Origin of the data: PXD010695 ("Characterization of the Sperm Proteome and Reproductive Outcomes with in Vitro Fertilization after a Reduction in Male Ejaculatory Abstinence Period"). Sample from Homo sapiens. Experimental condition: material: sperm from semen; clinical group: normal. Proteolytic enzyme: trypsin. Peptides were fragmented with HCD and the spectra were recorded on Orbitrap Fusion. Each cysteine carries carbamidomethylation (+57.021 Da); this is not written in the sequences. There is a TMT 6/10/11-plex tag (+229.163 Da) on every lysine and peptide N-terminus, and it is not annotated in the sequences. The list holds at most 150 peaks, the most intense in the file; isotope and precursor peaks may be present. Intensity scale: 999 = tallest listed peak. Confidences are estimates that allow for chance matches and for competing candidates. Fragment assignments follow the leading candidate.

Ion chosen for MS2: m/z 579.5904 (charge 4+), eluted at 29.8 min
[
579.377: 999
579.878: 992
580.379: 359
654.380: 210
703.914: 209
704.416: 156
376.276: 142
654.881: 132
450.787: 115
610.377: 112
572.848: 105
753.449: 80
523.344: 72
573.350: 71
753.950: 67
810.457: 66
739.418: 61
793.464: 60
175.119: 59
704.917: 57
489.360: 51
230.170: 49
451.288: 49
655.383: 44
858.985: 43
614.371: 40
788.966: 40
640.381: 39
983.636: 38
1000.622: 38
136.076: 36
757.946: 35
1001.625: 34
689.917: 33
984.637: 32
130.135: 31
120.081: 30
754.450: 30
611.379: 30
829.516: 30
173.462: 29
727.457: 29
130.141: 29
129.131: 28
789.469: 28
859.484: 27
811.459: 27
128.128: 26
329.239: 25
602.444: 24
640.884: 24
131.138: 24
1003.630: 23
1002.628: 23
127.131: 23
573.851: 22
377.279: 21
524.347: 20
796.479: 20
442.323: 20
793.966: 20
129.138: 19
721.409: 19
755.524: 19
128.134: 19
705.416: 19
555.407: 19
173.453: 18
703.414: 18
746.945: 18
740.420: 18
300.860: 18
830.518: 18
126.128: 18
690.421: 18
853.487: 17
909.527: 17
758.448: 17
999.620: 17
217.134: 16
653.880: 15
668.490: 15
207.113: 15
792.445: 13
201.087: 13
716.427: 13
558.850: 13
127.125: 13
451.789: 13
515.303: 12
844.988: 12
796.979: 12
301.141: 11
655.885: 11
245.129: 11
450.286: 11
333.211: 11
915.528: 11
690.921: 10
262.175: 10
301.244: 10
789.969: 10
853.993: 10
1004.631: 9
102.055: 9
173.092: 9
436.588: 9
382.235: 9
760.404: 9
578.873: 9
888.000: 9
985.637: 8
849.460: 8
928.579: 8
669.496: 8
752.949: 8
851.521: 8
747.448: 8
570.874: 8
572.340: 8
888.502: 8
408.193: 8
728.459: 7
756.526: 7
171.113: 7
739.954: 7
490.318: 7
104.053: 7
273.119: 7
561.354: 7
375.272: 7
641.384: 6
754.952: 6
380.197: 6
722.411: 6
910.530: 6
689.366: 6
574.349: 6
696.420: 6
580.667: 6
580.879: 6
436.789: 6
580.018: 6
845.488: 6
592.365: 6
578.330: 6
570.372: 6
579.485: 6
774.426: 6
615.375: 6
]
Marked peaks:
imm. E 102.055
imm. F 120.081
tag reporter 126.128
tag reporter 127.125
tag reporter 127.131
tag reporter 128.128
tag reporter 128.134
tag reporter 129.131
tag reporter 129.138
tag reporter 130.135
tag reporter 130.141
tag reporter 131.138
imm. Y 136.076
internal VA 171.113
internal AE-28 173.092
internal AE 201.087
internal PF-28 217.134
tag ion 230.170
internal PF 245.129
y2(2+) 262.175
y1 376.276
y1 M+1 377.279
internal PFY 408.193
b4(2+) 450.787
b4(2+) M+1 451.288
b4(2+) M+2 451.789
y2 523.344
y2 M+1 524.347
b6(2+) 572.848
b6(2+) M+1 573.350
b6(2+) M+2 573.851
b6(2+) M+3 574.349
y3-18 592.365
y3 610.377
y3 M+1 611.379
b7(2+) 654.380
b7(2+) M+1 654.881
b7(2+) M+2 655.383
b7(2+) M+3 655.885
b8(2+) 703.914
b8(2+) M+1 704.416
b8(2+) M+2 704.917
b8(2+) M+3 705.416
internal NKPF 716.427
y4-18 721.409
y4-18 M+1 722.411
y4 739.418
y4 M+1 740.420
b9(2+) 753.449
b9(2+) M+1 753.950
b9(2+) M+2 754.450
b9(2+) M+3 754.952
b10(2+) 788.966
b10(2+) M+1 789.469
b10(2+) M+2 789.969
y5-18 792.445
y5 810.457
y5 M+1 811.459
b11(2+) 853.487
b11(2+) M+1 853.993
b12-18(2+) 888.000
b12-18(2+) M+1 888.502
y6 909.527
y6 M+1 910.530
Leading candidate: AQNKPFYVVAESFK, 99%
PTMs: only the fixed ones
Elemental formula: C101[13C]12H174N21[15N]3O27
Precursor error: +1.3 ppm
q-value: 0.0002
Precursor neutral mass: 2314.332 Da
Residues whose order the peaks leave open: A1-K4, P5-F6